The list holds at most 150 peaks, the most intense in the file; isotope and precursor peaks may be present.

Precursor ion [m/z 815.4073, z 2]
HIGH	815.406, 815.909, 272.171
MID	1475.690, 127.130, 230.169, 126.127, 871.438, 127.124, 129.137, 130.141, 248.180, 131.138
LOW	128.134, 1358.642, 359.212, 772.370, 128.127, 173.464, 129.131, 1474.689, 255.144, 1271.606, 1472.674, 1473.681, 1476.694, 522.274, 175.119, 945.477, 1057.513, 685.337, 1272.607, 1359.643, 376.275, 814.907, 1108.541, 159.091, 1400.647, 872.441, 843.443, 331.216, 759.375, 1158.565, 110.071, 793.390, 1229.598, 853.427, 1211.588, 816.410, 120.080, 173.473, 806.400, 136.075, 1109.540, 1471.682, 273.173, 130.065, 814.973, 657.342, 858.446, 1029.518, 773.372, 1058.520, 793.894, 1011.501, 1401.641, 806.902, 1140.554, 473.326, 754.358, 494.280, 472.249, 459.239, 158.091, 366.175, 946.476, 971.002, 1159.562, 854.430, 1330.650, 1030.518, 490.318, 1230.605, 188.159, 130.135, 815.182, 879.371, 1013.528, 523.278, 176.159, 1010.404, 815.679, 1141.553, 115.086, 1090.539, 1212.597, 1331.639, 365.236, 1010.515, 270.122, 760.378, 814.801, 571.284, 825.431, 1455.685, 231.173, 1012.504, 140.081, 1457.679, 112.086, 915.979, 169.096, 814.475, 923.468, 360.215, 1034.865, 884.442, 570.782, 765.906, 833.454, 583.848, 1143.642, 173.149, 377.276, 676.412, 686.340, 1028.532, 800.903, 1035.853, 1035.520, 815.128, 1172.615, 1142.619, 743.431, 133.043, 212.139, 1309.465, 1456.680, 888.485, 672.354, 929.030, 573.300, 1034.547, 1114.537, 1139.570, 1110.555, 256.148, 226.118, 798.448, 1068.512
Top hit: (+229.16)-EYYSVWTAEPR
Estimated confidence: confident
Formula: C73[13C]4H109N16[15N]O22 | Theoretical neutral mass: 1628.8038 Da | Precursor mass error: -2.3 ppm | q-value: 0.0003 | Protein match: Trehalase (CTHT_0062430, G0SE50) | Protein positions: 389-399 | Taxon: Chaetomium thermophilum | Observed mass: 1628.800 Da
Matched peaks:
ion	m/z
y1	175.12
y2	272.17
y4	472.25
y5	573.30
y6	759.38
y7	858.45
y8	945.48
y9	1108.54
y10	1271.61
b1	359.21
b2	522.27
b3	685.34
b4	772.37
b5	871.44
b6	1057.51
b7	1158.57
b8	1229.60
b9	1358.64
b10	1455.69
y1-NH3	158.09
y2-NH3	255.14
b4-H2O	754.36
b5-H2O	853.43
b7-H2O	1140.55
b8-H2O	1211.59
a1	331.22
a2	494.28
a3	657.34
a5	843.44
a6	1029.52
a9	1330.65
p-H2O++	806.40
p++	815.41
imm R-NH3	112.09
imm Y	136.08
imm W	159.09
tag ion	230.17
reporter ion	126.13
reporter ion	127.12
reporter ion	127.13
reporter ion	128.13
reporter ion	128.13
reporter ion	129.13
reporter ion	129.14
reporter ion	130.14
reporter ion	130.14
reporter ion	131.14
tag ion iso1	231.17
y2-NH3 iso1	256.15
y2 iso1	273.17
b1 iso1	360.22
b2 iso1	523.28
b3 iso1	686.34
y6 iso1	760.38
b4 iso1	773.37
p-H2O++ iso1	806.90
p++ iso1	815.91
p++ iso2	816.41
b5-H2O iso1	854.43
b5 iso1	872.44
y8 iso1	946.48
a6 iso1	1030.52
b6 iso1	1058.52
y9 iso1	1109.54
b7-H2O iso1	1141.55
b7 iso1	1159.56
b8-H2O iso1	1212.60
b8 iso1	1230.61
y10 iso1	1272.61
b9 iso1	1359.64
b10 iso1	1456.68
b10 iso2	1457.68

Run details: Taxon: Thermochaetoides thermophila. The sample: strain: CGMCC 3.17990; material: mycelium; medium: CCM medium; time: 3 days growth; temperature: 30, 50 and 55 °C mixed in one TMT set; fraction: 17. Proteins were proteolysed with trypsin. Acquisition: HCD on Q Exactive Plus.